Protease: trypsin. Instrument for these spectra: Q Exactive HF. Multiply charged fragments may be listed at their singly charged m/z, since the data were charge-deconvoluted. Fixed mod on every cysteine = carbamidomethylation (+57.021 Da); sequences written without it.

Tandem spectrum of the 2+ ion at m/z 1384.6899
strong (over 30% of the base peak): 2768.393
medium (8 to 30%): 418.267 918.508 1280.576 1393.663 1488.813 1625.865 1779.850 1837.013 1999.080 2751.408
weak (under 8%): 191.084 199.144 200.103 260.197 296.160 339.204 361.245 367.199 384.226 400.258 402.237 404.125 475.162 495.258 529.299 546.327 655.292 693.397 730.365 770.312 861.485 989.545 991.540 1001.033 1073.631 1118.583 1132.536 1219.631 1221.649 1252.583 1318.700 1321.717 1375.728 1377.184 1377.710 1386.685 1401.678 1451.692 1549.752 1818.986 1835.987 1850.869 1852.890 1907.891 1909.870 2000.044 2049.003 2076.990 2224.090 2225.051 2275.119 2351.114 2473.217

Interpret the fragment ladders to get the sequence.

Precursor m/z 1384.6899, charge 2+, neutral mass 2767.365 Da.

y series, read from the C-terminus, beginning at water plus a proton (19.018):
y2 260.197: +241.179 = possibly K + L/I (order not shown)
y3 361.245: +101.048 = T
y4 418.267: +57.022 = G
y5 546.327: +128.060 = Q
y6 693.397: +147.070 = F
y8 861.485: +168.088 = possibly A + P (order not shown)
y9 918.508: +57.023 = G
y10 989.545: +71.037 = A
y11 1118.583: +129.038 = E
y12 1219.631: +101.048 = T
y13 1318.700: +99.069 = V
y14 1375.728: +57.028 = G
y15 1488.813: +113.085 = L/I
y16 1625.865: +137.052 = H
y18 1835.987: +210.122 = possibly L/I + P (order not shown)
y? 2473.217: +637.230 = an unresolved gap
Subtracting the last y ion from MH+: 295.16 = an unresolved gap

Take a proton (1.007) as the start and read the b series from the N-terminus:
b? 296.160: +295.153 = an unresolved gap
b? 367.199: +71.039 = A
b? 495.258: +128.059 = Q
b? 655.292: +160.034 = C(+57.02)
b? 770.312: +115.020 = D
b? 1280.576: +510.264 = an unresolved gap
b? 1393.663: +113.087 = L/I
b? 1549.752: +156.089 = possibly R, or G + V (order not shown)
b? 1779.850: +230.098 = possibly E + T, or M + V (order not shown)
b? 1850.869: +71.019 = A
b? 1907.891: +57.022 = G
b? 2351.114: +443.223 = an unresolved gap

Between the cleavages of b 770.312 and y 1835.987, by the precursor mass: 163.08 = Y

Reading, N- to C-terminus: {295.153}AQCDY{210.122}HLGVTEAG{168.088}FQGT{241.179} (unresolved stretches are given as masses). L stands for leucine or isoleucine, which have the same mass.

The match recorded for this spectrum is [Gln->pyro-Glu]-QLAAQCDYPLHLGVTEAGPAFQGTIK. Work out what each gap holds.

295.153 = [Gln->pyro-Glu]-QLA (calculated 295.153)
210.122 = PL (calculated 210.137)
168.088 = PA (calculated 168.090)
241.179 = IK (calculated 241.179)
Whole peptide: calculated 2767.364 Da, measured 2767.365.

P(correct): 99%
Fragment assignments: 2768.393 = precursor, 918.508 = y9, 1280.576 = b11, 1625.865 = y16, 1488.813 = y15, 1999.080 = y19, 1393.663 = b12, 1779.850 = b16, 418.267 = y4, 495.258 = b5, 1375.728 = y14, 1907.891 = b18, 1219.631 = y12, 1549.752 = b14, 989.545 = y10, 861.485 = y8, 367.199 = b4, 1850.869 = b17, 1252.583 = a11, 770.312 = b7, 693.397 = y6, 296.160 = b3, 2351.114 = b22, 546.327 = y5, 1835.987 = y18, 655.292 = b6, 1118.583 = y11, 404.125 = int. QCD, 384.226 = int. LAAQ, 529.299 = y5-NH3, 1318.700 = y13, 260.197 = y2, 339.204 = a4, 200.103 = int. AQ, 475.162 = int. AQCD, 991.540 = y19-NH3++, 2473.217 = y23, 1818.986 = y18-NH3, 361.245 = y3, 400.258 = y4-H2O